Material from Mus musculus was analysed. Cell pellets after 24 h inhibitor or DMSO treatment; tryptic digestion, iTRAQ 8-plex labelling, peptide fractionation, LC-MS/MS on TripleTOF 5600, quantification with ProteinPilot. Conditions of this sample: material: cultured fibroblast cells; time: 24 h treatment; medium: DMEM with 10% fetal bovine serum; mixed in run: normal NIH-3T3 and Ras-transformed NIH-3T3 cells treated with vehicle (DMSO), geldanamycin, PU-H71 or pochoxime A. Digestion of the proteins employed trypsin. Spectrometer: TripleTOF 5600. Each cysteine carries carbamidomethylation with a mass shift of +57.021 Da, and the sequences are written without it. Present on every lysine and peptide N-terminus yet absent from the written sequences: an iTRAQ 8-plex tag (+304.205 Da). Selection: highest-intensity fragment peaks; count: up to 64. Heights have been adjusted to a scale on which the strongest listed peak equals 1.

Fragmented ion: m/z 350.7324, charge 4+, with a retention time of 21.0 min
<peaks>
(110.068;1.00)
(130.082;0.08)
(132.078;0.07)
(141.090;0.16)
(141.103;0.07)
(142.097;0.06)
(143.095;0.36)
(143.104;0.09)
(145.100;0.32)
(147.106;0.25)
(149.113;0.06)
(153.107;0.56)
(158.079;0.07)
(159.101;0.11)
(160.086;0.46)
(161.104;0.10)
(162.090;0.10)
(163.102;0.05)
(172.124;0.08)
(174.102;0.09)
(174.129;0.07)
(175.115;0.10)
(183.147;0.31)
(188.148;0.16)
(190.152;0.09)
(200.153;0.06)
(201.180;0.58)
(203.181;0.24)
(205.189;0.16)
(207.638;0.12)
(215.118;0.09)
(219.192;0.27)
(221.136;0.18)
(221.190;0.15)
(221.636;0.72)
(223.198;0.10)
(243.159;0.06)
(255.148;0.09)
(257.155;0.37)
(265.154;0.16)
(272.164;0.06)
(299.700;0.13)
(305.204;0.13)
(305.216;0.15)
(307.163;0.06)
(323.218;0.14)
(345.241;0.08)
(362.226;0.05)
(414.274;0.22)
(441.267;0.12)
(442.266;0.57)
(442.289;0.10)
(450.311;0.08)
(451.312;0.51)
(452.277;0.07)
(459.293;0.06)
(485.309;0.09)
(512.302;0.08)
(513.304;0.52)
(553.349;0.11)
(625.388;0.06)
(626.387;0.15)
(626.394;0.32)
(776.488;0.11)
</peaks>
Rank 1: HAIPIIK
Confidence: probable
PTMs: only the fixed ones
Mass error: -11.9 ppm
Explained intensity: 36%
Backbone bonds with an ion: 5 of 6
Order not fixed by the main ion series: none
Annotated peaks: 110.068 is Imm-H; 221.636 is b1 2+; 257.155 is b2 2+; 362.226 is b4 2+; 414.274 is a1; 442.266 is b1; 451.312 is y1; 485.309 is a2; 513.304 is b2; 626.394 is b3